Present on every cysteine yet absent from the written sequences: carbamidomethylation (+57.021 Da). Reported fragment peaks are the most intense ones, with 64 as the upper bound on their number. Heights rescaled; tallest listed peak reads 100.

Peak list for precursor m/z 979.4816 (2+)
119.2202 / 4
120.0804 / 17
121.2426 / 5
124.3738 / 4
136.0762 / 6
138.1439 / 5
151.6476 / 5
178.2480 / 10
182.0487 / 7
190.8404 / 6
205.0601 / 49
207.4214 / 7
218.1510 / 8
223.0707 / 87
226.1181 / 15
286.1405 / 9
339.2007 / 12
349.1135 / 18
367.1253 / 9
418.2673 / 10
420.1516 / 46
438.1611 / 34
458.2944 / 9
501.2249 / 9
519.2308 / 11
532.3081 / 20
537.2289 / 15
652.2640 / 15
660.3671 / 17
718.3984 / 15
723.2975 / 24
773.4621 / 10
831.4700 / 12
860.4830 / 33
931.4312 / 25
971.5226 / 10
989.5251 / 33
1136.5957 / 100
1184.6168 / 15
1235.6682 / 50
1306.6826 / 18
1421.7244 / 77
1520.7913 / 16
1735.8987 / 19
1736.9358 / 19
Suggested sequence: EAGSAVDAVFESIQNSLAK plus a sodium ion in place of a proton (+21.982 Da), site not determined - probable
From protein: DNA-binding protein HU (hup, Q99U17) | Species: Staphylococcus aureus
What each peak is:
119.2202 / 4 (?)
120.0804 / 17 (immonium F)
121.2426 / 5 (?)
124.3738 / 4 (?)
136.0762 / 6 (?)
138.1439 / 5 (?)
151.6476 / 5 (?)
178.2480 / 10 (?)
182.0487 / 7 (?)
190.8404 / 6 (?)
205.0601 / 49 (b2-18)
207.4214 / 7 (?)
218.1510 / 8 (y2)
223.0707 / 87 (b2)
226.1181 / 15 (?)
286.1405 / 9 (int. AVD)
339.2007 / 12 (?)
349.1135 / 18 (b4-18)
367.1253 / 9 (b4)
418.2673 / 10 (y4)
420.1516 / 46 (b5-18)
438.1611 / 34 (b5)
458.2944 / 9 (?)
501.2249 / 9 (?)
519.2308 / 11 (?)
532.3081 / 20 (y5)
537.2289 / 15 (b6)
652.2640 / 15 (b7)
660.3671 / 17 (y6)
718.3984 / 15 (?)
723.2975 / 24 (b8)
773.4621 / 10 (y7)
831.4700 / 12 (?)
860.4830 / 33 (y8)
931.4312 / 25 (?)
971.5226 / 10 (y9-18)
989.5251 / 33 (y9)
1136.5957 / 100 (y10)
1184.6168 / 15 (?)
1235.6682 / 50 (y11)
1306.6826 / 18 (y12)
1421.7244 / 77 (y13)
1520.7913 / 16 (y14)
1735.8987 / 19 (y17)
1736.9358 / 19 (?)

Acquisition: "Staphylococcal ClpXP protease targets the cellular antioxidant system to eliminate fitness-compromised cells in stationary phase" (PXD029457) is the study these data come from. The sample originates from Staphylococcus aureus. Enzyme: trypsin. The mass spectrometer used for acquisition was Orbitrap Fusion Lumos.